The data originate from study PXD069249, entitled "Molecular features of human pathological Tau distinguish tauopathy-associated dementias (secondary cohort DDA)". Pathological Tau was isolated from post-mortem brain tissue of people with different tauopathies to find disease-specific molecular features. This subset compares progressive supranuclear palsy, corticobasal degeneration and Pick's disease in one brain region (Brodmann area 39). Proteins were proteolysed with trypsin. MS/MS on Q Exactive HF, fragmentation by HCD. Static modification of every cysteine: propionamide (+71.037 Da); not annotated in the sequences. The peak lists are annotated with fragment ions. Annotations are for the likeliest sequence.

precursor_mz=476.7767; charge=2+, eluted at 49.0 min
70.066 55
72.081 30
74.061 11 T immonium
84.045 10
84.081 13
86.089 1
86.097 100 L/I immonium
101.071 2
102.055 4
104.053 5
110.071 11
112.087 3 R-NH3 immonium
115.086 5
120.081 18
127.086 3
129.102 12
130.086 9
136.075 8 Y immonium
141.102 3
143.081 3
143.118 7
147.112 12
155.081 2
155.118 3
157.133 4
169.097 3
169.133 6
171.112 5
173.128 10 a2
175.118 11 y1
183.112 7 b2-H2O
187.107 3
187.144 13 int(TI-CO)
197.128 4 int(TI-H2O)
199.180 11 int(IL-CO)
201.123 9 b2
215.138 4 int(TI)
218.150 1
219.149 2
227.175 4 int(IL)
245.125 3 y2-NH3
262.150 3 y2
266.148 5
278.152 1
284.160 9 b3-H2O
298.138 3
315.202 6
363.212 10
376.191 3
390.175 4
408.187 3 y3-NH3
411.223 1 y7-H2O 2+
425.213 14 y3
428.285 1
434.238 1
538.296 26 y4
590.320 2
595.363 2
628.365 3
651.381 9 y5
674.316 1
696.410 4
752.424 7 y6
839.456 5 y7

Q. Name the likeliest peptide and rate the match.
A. LSTILYSR
Estimated confidence: 99%

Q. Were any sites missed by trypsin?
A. Missed cleavages: none.

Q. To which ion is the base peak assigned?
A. m/z 86.097 is due to L/I immonium, that is, the immonium ion of leucine or isoleucine.

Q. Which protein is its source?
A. Proteasome subunit beta type-1 (PSMB1, P20618), residues 120 to 127.